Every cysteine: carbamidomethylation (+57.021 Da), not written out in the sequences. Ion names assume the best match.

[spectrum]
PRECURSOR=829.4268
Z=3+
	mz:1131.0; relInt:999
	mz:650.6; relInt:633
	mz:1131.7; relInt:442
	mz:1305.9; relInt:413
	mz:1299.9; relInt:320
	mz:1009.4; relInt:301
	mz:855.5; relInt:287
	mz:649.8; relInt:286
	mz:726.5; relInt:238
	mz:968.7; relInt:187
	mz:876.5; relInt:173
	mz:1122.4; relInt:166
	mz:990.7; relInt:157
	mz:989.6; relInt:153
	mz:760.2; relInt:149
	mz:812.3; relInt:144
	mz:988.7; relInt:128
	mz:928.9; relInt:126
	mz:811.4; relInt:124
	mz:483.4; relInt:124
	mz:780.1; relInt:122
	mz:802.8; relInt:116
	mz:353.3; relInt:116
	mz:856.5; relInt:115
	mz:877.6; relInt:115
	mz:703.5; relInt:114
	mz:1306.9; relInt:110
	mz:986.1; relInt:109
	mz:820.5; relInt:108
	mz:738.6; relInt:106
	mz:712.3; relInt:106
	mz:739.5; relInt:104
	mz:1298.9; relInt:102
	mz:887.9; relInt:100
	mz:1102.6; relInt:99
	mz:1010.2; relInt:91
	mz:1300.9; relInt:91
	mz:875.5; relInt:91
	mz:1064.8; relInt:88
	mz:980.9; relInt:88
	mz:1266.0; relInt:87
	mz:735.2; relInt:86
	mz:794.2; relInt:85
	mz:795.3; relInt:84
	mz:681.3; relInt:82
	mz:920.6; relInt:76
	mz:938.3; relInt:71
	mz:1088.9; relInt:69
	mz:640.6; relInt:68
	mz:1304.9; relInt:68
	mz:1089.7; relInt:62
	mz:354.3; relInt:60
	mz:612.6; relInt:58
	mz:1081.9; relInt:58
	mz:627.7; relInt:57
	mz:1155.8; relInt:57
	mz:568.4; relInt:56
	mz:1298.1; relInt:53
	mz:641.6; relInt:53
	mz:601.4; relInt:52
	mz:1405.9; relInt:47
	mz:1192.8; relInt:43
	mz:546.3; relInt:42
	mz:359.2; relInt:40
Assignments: 483.4: y4 | 612.6: y5 +E | 726.5: y6 +N | 855.5: y7 +E | 968.7: y8 +L | 1081.9: y9 +I | 780.1: y13 2+ | 1009.4: y17 2+ | 735.2: y18 3+ +W | 1131.0: y19 2+ +G | 1064.8: b9 | 1405.9: b12 +PED | 760.2: b13 2+ +I | 938.3: b16 2+ +LEN | 353.3: y3-NH3 | 856.5: y7 isotope
Candidates, best first:
#1 LIGWNQDTK[+8.0142]PEDILENEINAR[+10.0083] (0.99)
Modified residues: a heavy SILAC label on K9 and a heavy SILAC label on R21 | Chemical formula: C95[13C]12H170N24[15N]6O37 | Monoisotopic mass: 2485.2568 Da | Intensity explained: 33% | Cleavages seen: 11 of 20 | From protein: ATP-dependent RecD2 DNA helicase (recD2, A0A0H3KGT6) | Neutral mass: 2485.259 Da | Stretches of unproven order: N5-T8, P10-D12, I18-R21

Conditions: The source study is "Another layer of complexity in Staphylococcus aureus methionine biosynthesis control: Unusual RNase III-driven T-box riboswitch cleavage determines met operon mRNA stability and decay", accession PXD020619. Organism of origin: Staphylococcus aureus subsp. aureus str. Newman. Experimental condition: strain: Newman; material: cells; medium: chemically defined medium without methionine; treatment: methionine addition after methionine deprivation; dose: 10 mM methionine. The protease here was trypsin. Fragment masses are of low resolution, good to about 0.5 m/z.